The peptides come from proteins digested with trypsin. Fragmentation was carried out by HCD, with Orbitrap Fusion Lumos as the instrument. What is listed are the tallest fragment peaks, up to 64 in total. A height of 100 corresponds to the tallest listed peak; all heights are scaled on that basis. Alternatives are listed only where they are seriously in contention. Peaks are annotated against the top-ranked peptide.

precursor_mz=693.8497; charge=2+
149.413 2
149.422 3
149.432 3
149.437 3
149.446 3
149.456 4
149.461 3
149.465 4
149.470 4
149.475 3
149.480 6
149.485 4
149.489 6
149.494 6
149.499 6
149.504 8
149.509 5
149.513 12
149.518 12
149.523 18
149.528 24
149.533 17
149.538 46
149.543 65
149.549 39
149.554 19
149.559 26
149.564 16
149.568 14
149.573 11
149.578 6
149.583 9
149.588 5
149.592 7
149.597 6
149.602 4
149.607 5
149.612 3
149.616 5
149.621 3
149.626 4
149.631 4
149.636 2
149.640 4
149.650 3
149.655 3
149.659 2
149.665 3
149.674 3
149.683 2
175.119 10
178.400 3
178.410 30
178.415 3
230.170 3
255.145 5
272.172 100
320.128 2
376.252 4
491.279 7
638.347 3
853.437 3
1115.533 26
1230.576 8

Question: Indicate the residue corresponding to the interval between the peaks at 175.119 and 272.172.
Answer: A residue mass of 97.053, that of proline (P), matches the observed gap of 97.053.

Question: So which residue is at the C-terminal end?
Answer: Arginine, i.e. R.

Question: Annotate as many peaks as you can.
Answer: 175.119 (y1+), 272.172 (y2+), 376.252 (b1+), 491.279 (b2+), 638.347 (b3+), 853.437 (b5+), 1115.533 (b7+), 255.145 (y2-NH3+)

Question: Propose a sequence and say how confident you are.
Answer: (tmtpro)-ADFTNFDPR
How sure: 0.98